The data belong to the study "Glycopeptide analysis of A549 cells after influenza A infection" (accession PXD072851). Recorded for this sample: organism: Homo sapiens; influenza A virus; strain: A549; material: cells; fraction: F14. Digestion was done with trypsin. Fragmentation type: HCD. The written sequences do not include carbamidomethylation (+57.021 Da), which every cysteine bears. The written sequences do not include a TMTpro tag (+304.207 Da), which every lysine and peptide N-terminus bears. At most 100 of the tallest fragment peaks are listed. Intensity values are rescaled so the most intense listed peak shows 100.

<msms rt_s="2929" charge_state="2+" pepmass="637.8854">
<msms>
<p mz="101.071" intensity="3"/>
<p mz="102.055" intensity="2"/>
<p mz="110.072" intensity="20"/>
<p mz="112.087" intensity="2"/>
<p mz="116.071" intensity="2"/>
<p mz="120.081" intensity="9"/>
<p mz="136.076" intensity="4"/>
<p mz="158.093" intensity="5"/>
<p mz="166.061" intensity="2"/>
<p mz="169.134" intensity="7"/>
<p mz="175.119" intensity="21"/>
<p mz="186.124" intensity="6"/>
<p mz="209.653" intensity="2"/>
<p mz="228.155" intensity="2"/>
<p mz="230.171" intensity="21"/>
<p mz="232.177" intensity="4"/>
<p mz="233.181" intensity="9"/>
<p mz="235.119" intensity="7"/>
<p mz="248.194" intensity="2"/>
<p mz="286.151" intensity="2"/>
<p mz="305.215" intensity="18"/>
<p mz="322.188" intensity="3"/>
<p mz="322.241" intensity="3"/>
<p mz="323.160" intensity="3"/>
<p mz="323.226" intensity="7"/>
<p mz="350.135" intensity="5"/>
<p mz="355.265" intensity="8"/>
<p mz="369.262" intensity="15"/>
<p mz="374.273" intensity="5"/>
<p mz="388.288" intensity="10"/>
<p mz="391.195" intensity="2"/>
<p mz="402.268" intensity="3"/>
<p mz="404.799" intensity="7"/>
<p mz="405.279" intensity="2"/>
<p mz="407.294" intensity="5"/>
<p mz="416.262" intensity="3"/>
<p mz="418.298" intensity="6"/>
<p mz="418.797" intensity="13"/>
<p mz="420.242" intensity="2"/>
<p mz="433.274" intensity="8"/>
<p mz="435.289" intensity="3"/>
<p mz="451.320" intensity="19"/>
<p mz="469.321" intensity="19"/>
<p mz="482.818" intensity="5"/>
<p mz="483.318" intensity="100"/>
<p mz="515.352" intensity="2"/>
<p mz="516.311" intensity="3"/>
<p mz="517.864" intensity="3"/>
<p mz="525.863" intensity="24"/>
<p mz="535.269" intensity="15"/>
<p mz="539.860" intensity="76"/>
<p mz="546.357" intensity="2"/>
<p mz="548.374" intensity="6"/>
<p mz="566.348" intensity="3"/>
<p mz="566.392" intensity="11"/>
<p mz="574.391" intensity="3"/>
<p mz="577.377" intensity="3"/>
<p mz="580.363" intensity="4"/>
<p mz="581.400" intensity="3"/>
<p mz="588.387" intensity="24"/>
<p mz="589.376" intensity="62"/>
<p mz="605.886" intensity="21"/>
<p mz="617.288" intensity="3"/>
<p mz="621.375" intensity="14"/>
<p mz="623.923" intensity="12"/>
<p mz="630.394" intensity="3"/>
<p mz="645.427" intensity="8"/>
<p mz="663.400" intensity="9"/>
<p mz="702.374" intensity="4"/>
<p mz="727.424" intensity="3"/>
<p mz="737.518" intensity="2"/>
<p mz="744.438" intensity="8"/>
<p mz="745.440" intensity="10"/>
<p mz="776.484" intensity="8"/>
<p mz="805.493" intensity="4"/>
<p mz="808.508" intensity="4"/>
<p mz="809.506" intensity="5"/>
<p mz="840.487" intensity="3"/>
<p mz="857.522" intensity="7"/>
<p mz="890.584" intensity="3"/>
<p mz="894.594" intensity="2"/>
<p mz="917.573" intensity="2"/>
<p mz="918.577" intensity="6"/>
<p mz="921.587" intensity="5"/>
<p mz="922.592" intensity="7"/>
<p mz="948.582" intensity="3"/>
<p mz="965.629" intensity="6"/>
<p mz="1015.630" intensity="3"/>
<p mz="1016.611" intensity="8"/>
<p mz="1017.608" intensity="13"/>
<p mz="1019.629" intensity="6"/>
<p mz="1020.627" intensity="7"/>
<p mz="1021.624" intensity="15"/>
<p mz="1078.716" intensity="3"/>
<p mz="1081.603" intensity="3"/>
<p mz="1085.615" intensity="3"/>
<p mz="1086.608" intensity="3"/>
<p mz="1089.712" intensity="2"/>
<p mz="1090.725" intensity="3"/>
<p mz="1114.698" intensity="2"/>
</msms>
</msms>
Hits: not identified